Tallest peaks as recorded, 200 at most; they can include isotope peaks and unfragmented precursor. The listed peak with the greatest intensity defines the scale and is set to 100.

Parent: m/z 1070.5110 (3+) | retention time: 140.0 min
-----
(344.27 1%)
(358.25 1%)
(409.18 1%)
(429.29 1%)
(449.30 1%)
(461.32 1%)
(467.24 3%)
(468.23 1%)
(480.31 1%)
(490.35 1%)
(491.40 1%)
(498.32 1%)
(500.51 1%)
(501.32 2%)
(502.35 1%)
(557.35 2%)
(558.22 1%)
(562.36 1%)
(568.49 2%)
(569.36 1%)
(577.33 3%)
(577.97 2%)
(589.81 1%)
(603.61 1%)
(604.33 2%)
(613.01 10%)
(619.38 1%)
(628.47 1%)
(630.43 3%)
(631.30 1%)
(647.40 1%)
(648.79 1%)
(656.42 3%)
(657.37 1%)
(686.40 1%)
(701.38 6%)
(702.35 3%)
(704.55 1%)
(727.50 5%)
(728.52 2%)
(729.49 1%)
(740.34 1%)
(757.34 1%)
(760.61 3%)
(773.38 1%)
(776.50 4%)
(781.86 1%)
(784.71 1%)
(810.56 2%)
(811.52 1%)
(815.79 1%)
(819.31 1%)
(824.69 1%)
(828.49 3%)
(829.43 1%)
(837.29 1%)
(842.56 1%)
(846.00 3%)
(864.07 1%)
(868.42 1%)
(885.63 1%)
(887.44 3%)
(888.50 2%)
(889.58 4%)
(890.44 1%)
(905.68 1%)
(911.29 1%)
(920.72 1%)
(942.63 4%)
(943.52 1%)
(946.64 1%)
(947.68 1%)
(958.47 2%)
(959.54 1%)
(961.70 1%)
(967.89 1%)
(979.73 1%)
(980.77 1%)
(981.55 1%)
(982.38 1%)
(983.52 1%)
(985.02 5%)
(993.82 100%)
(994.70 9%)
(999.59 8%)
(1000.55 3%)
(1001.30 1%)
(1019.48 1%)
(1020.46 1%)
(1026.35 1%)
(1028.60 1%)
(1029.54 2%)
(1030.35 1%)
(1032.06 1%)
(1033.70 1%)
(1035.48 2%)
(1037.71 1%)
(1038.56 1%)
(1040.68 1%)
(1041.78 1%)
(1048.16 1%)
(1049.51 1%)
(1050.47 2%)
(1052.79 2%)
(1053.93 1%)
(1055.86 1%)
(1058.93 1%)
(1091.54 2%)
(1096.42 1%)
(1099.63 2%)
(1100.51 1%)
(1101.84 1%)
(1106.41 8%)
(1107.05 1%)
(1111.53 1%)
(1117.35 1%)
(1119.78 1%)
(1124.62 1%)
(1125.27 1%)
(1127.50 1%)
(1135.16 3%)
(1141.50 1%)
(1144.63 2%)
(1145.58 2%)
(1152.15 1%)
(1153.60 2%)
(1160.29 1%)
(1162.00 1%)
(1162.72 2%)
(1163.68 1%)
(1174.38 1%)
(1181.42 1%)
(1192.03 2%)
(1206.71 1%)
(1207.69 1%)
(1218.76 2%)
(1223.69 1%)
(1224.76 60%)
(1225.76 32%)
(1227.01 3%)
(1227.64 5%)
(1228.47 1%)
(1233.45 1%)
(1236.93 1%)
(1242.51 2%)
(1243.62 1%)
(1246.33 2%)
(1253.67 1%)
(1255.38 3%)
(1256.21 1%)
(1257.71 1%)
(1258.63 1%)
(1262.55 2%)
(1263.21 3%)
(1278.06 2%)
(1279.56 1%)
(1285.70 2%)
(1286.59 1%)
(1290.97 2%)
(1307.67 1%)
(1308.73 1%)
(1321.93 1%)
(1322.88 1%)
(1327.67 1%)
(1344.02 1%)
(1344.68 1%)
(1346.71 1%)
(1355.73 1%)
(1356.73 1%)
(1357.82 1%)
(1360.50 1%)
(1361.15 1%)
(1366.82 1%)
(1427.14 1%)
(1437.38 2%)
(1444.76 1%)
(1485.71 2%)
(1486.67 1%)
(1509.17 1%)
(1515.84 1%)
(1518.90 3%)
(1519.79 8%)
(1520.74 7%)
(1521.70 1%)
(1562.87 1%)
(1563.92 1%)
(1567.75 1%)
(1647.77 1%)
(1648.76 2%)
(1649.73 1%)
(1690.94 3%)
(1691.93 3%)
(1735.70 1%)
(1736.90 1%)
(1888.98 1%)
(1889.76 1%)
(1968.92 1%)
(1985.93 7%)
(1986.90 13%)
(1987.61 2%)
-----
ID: [TMT6plex]-QAQVATGGGPGAPPGSQPDYS[Formyl]AAWAEYYR
Estimated probability: 90%
Modifications: a TMT 6/10/11-plex tag on the N-terminus and formylation on S21 | Elemental formula: C140[13C]4H206N37[15N]O46 | Precursor error: +1.8 ppm | Backbone bonds with an ion: 13 of 28 | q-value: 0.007 | From protein: Far upstream element-binding protein 2 (KHSRP, Q92945) | Neutral mass: 3208.511 Da | Order not fixed by the main ion series: Q1-Q3, P10-A12, P13-Q17, P18-S21, Y27-R29
Marked peaks: 993.82 y17++, 1224.76 b12, 1225.76 b12 iso1, 613.01 b12++, 1106.41 y20++, 1519.79 y12, 999.59 b9, 1520.74 y12 iso1, 1985.93 y17, 701.38 y5, 727.50 b5, 942.63 b8, 760.61 y12++, 828.49 b6, 887.44 y6, 1000.55 b9 iso1, 1691.93 b17 iso1, 1690.94 b17, 656.42 b4, 846.00 b17++, 1255.38 b24++, 702.35 y5 iso1, 630.43 y4, 501.32 y3, 557.35 b3, 1290.97 b25++, 1029.54 y8, 888.50 y6 iso1, 810.56 b6-H2O, 728.52 b5 iso1, 943.52 b8 iso1, 657.37 b4 iso1, 829.43 b6 iso1, 1030.35 y8 iso1, 502.35 y3 iso1, 631.30 y4 iso1, 811.52 b6-H2O iso1, 558.22 b3 iso1

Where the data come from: The sample was taken from Homo sapiens. Sample conditions: run type: fraction series; strain: Jurkat; material: cells; health: T-cell acute lymphoblastic leukemia cell line; time: 4 hours; tmt channels: vehicle (DMSO) x3, ALV1 1 µM, ALV2 1 µM; fraction: 16. Digested with trypsin. MS instrument: Orbitrap Fusion Lumos | fragmentation: CID. Fragment m/z values are accurate only to about 0.5.